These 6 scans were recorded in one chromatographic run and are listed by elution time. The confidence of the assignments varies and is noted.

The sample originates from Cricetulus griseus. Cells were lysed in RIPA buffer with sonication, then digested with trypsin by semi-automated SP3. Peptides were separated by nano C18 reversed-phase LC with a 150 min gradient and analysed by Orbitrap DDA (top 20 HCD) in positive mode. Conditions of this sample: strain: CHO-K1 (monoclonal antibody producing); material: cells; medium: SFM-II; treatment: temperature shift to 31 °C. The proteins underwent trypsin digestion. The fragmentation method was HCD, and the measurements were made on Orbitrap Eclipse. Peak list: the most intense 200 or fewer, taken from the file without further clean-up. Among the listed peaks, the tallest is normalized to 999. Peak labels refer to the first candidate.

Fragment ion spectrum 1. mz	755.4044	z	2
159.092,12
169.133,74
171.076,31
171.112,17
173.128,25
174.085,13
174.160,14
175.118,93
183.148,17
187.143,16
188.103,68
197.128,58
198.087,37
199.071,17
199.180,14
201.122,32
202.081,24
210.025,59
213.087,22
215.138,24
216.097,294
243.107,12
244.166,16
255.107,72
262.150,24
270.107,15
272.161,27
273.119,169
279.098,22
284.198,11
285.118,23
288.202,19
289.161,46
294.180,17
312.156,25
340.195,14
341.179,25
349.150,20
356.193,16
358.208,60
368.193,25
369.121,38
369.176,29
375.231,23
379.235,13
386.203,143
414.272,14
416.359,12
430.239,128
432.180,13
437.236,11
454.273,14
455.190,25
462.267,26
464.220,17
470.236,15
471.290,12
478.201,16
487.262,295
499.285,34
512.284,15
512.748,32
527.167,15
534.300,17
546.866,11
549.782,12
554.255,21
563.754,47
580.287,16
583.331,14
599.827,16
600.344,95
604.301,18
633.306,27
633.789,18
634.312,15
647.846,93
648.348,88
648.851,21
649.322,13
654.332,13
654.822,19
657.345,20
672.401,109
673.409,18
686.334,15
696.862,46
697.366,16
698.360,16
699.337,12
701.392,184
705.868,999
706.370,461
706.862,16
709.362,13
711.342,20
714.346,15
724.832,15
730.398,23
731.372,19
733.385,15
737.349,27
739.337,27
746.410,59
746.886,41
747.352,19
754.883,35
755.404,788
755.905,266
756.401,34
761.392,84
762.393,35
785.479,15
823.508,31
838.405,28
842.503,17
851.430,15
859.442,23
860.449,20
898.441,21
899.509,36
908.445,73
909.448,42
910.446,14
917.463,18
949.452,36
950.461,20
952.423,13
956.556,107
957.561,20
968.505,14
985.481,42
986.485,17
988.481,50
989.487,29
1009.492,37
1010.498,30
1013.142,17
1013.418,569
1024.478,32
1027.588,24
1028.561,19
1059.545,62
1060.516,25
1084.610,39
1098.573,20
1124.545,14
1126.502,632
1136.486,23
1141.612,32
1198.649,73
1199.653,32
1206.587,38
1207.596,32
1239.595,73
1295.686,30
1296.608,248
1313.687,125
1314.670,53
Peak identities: 169.133 is a(2), 175.118 is y(1), 197.128 is b(2), 243.107 is internal GGGA, 270.107 is internal PN[Deamidated]G, 312.156 is b(3), 341.179 is a(4), 358.208 is y(3)-NH3, 369.176 is b(4), 375.231 is y(3), 455.190 is internal PN[Deamidated]GGGA, 462.267 is y(4), 534.300 is y(12)-NH3++, 554.255 is b(7), 599.827 is y(14)++, 657.345 is y(15)++, 672.401 is y(6), 673.409 is y(6) iso1, 696.862 is y(16)-H2O++, 697.366 is y(16)-H2O++ iso1, 705.868 is y(16)++, 706.370 is y(16)++ iso1, 746.886 is precursor-NH3++, 755.404 is precursor++, 755.905 is precursor++ iso1, 756.401 is precursor++ iso2, 785.479 is y(7), 838.405 is b(11), 842.503 is y(8), 956.556 is y(10), 957.561 is y(10) iso1, 1027.588 is y(11), 1084.610 is y(12), 1198.649 is y(14), 1199.653 is y(14) iso1, 1313.687 is y(15)
Best match: VPN[Deamidated]GGGAGGGLPISTVR, 0.99
Matched intensity: 40%
Bonds covered: 13 of 16

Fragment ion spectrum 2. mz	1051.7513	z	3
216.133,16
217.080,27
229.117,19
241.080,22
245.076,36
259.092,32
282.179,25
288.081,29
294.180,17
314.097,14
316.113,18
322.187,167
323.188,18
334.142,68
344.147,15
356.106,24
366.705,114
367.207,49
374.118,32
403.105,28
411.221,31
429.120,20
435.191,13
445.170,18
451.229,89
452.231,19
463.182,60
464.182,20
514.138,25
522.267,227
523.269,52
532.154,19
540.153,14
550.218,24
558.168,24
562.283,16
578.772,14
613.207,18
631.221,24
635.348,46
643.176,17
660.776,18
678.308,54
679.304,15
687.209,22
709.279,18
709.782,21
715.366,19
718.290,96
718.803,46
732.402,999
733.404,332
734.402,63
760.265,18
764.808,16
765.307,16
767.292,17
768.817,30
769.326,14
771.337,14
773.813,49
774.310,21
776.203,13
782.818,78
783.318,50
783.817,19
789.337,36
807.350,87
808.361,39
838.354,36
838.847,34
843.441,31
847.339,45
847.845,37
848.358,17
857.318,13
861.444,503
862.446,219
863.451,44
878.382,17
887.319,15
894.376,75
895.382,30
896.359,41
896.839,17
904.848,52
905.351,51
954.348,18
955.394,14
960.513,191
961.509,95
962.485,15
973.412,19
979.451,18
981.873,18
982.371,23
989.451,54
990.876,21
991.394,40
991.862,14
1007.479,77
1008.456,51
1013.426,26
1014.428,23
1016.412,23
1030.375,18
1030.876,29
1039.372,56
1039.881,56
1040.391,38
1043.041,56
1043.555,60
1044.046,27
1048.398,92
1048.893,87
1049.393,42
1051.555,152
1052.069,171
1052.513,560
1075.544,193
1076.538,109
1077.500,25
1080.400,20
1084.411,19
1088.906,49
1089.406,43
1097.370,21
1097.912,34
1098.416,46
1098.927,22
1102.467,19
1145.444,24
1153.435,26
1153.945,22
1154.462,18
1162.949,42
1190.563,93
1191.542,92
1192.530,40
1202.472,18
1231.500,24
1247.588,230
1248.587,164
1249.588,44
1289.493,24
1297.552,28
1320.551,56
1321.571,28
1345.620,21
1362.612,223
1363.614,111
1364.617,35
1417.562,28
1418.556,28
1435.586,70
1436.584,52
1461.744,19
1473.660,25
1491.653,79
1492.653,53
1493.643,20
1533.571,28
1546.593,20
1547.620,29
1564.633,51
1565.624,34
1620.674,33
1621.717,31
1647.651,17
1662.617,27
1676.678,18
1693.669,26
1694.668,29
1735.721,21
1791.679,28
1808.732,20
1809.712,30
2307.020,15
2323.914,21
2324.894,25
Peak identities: 216.133 is internal SK, 217.080 is internal ES, 229.117 is internal VE, 241.080 is internal EE-H2O, 245.076 is internal DE, 259.092 is internal EE, 282.179 is internal PIA, 288.081 is internal DGD, 316.113 is internal GEE, 322.187 is y(2), 323.188 is y(2) iso1, 334.142 is b(3), 344.147 is internal DVE, 356.106 is internal EDE-H2O, 366.705 is y(6)++, 367.207 is y(6)++ iso1, 374.118 is internal EDE, 411.221 is internal EPIA, 445.170 is b(4)-H2O, 451.229 is y(3), 452.231 is y(3) iso1, 463.182 is b(4), 464.182 is b(4) iso1, 522.267 is y(4), 523.269 is y(4) iso1, 550.218 is b(5), 635.348 is y(5), 660.776 is b(12)-H3PO4++, 678.308 is b(6), 709.782 is b(12)++, 715.366 is y(6)-NH3, 718.290 is b(13)-H3PO4++, 732.402 is y(6), 733.404 is y(6) iso1, 734.402 is y(6) iso2, 767.292 is b(13)++, 782.818 is b(14)-H3PO4++, 783.318 is b(14)-H3PO4++ iso1, 783.817 is b(14)-H3PO4++ iso2, 789.337 is b(7)-H2O, 807.350 is b(7), 808.361 is b(7) iso1, 843.441 is y(7)-H2O, 847.339 is b(15)-H3PO4++, 847.845 is b(15)-H3PO4++ iso1, 861.444 is y(7), 862.446 is y(7) iso1, 863.451 is y(7) iso2, 887.319 is b(15)-H2O++, 894.376 is b(8), 895.382 is b(8) iso1, 904.848 is b(16)-H3PO4++, 905.351 is b(16)-H3PO4++ iso1, 960.513 is y(8), 961.509 is y(8) iso1, 981.873 is y(17)-NH3++, 982.371 is y(17)-NH3++ iso1, 989.451 is b(9)-H2O, 990.876 is b(18)-H3PO4++, 1007.479 is b(9), 1030.876 is b(18)-H2O++, 1048.398 is b(19)-H3PO4++, 1048.893 is b(19)-H3PO4++ iso1, 1049.393 is b(19)-H3PO4++ iso2, 1075.544 is y(9), 1076.538 is y(9) iso1, 1097.370 is b(19)++, 1097.912 is b(20)-H3PO4++, 1098.416 is b(20)-H3PO4++ iso1, 1098.927 is b(20)-H3PO4++ iso2, 1190.563 is y(10), 1247.588 is y(11), 1248.587 is y(11) iso1, 1249.588 is y(11) iso2, 1289.493 is b(11), 1320.551 is b(12)-H3PO4, 1362.612 is y(12), 1363.614 is y(12) iso1, 1364.617 is y(12) iso2, 1418.556 is b(12), 1435.586 is b(13)-H3PO4, 1436.584 is b(13)-H3PO4 iso1, 1473.660 is y(13)-H2O, 1491.653 is y(13), 1492.653 is y(13) iso1, 1533.571 is b(13), 1564.633 is b(14)-H3PO4, 1565.624 is b(14)-H3PO4 iso1, 1620.674 is y(14), 1662.617 is b(14), 1693.669 is b(15)-H3PO4, 1694.668 is b(15)-H3PO4 iso1, 1735.721 is y(15), 2323.914 is b(21)-H3PO4
Best match: FGEESKESLS[Phospho]DEDEEDGDDVEPIAEFR, 0.90
Matched intensity: 70%
Bonds covered: 22 of 26
Protein's organism: Cricetulus griseus

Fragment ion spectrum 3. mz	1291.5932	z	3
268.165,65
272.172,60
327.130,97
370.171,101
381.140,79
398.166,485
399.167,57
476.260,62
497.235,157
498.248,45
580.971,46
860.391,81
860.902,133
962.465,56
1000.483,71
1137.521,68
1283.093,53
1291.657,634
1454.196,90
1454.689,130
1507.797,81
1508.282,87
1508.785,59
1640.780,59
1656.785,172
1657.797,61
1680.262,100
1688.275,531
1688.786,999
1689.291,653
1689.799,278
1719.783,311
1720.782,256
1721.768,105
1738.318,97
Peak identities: 268.165 is internal PAV, 272.172 is y(2), 327.130 is b(3), 370.171 is a(4), 381.140 is b(4)-NH3, 398.166 is b(4), 399.167 is b(4) iso1, 476.260 is y(4), 497.235 is b(5), 860.391 is y(14)++, 1454.196 is y(25)++, 1454.689 is y(25)++ iso1, 1688.275 is y(30)++, 1688.786 is y(30)++ iso1, 1689.291 is y(30)++ iso2, 1689.799 is y(30)++ iso3, 1719.783 is y(14), 1720.782 is y(14) iso1
Best match: DNPAVPENAGPPSHIIGDEEIPENC[Carbamidomethyl]LEQLEMGFPR picked at isotope +1, 0.50; DNPAVPEN[Deamidated]AGPPSHIIGDEEIPENC[Carbamidomethyl]LEQLEMGFPR, 0.10

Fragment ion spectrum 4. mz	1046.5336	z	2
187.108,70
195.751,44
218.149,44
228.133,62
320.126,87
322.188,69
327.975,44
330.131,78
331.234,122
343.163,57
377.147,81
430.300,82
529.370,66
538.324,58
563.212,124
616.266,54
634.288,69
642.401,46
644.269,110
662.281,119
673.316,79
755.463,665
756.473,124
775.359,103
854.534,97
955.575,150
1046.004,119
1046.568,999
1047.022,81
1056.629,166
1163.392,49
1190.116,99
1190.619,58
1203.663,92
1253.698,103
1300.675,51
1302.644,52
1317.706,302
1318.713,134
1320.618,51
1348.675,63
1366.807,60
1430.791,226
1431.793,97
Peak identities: 218.149 is y(2), 228.133 is internal IN, 320.126 is b(2), 331.234 is y(3), 343.163 is internal GADV, 377.147 is b(3), 430.300 is y(4), 529.370 is y(5), 538.324 is internal PEVVL, 563.212 is b(5), 644.269 is b(6)-H2O, 662.281 is b(6), 755.463 is y(7), 756.473 is y(7) iso1, 775.359 is b(7), 854.534 is y(8), 955.575 is y(9), 1056.629 is y(10), 1203.663 is y(11), 1300.675 is y(12)-NH3, 1317.706 is y(12), 1318.713 is y(12) iso1, 1430.791 is y(13), 1431.793 is y(13) iso1
Best match: TW[Dioxidation]GADVINM[Oxidation]TTVPEVVLAK, 0.90
Matched intensity: 58%
Bonds covered: 14 of 18
Protein's organism: Cricetulus griseus

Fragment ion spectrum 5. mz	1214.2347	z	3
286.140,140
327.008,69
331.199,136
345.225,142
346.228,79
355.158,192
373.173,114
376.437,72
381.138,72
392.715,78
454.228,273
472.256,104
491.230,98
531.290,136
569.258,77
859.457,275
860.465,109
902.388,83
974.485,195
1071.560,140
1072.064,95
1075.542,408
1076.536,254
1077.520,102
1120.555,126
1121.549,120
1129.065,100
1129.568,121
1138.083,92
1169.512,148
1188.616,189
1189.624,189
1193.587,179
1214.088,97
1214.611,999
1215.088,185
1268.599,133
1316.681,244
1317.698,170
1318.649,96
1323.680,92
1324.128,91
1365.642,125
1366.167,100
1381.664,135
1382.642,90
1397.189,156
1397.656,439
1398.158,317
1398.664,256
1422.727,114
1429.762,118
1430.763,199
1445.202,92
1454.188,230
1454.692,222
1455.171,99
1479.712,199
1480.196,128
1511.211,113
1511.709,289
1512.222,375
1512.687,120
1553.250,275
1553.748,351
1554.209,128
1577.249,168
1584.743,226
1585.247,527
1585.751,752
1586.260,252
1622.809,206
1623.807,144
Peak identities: none
Best match: unknown

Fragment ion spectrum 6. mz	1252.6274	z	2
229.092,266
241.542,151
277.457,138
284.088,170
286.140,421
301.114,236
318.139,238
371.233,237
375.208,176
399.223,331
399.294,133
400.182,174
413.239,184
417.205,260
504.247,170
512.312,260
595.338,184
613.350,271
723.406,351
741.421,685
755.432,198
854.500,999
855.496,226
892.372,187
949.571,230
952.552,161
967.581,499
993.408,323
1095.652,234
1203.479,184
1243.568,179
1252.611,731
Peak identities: 229.092 is internal NN, 286.140 is b(3), 301.114 is y(3)-NH3, 318.139 is y(3), 399.223 is b(4), 400.182 is y(4)-NH3, 413.239 is internal ADIL, 417.205 is y(4), 504.247 is internal EFNL, 512.312 is b(5), 595.338 is b(6)-H2O, 613.350 is b(6), 723.406 is b(7)-H2O, 741.421 is b(7), 854.500 is b(8), 949.571 is b(9)-H2O, 967.581 is b(9), 1095.652 is b(10)
Best match: VADILTQLLQTDDSAEFNLVNNA, 0.90
Matched intensity: 65%
Bonds covered: 10 of 22